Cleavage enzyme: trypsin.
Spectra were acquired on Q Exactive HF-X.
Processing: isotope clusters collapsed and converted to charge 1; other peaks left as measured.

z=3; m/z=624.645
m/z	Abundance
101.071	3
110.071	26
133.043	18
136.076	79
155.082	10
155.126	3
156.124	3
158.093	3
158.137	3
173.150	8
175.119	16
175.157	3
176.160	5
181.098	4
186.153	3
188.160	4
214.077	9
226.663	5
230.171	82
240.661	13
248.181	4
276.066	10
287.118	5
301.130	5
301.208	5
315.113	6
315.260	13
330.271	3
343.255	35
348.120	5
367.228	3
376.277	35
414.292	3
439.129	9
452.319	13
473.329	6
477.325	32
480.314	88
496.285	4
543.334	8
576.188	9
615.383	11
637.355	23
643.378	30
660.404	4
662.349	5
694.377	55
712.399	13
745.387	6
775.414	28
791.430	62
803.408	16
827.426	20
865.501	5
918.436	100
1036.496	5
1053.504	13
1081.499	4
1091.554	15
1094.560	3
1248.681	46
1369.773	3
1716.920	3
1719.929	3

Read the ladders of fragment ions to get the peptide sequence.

The precursor sits at m/z 624.645 with charge 3+, so the neutral mass is 1870.913 Da.

With water plus a proton (19.018) as the starting point, the y ladder from the C-terminus reads:
y1 376.277: +357.259 = K(+229.16)
y2 477.325: +101.048 = T
y3 637.355: +160.030 = C(+57.02)
y4 694.377: +57.022 = G
y5 791.430: +97.053 = P
Intact peptide (MH+) less the final y ion: 1080.49 = a stretch of undetermined residues

b ions read from the N-terminal end; the starting point is a proton (1.007):
b1 343.255: +342.248 = L/I with the terminal +229.16
b2 480.314: +137.059 = H
b3 643.378: +163.064 = Y
b4 803.408: +160.030 = C(+57.02)
b5 918.436: +115.028 = D
b6 1081.499: +163.063 = Y

Sequence matched: (+229.16)-IHYC(+57.02)DYPGC(+57.02)TK(+229.16) (theoretical mass 1870.911 Da). Note that the steps do not separate L from I.

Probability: 0.99
Peak labels:
- 110.071: imm. H
- 133.043: imm. C(cam)
- 136.076: imm. Y
- 155.082: internal-PG
- 230.171: whole tag
- 240.661: b(2)++
- 276.066: internal-C(+57.02)D
- 301.130: internal-HY
- 315.113: internal-PGC(+57.02)
- 315.260: a(1)
- 343.255: b(1)
- 376.277: y(1)
- 439.129: internal-YC(+57.02)D
- 452.319: a(2)
- 477.325: y(2)
- 480.314: b(2)
- 576.188: internal-HYC(+57.02)D
- 615.383: a(3)
- 637.355: y(3)
- 643.378: b(3)
- 694.377: y(4)
- 775.414: a(4)
- 791.430: y(5)
- 803.408: b(4)
- 918.436: b(5)
- 1053.504: a(6)
- 1081.499: b(6)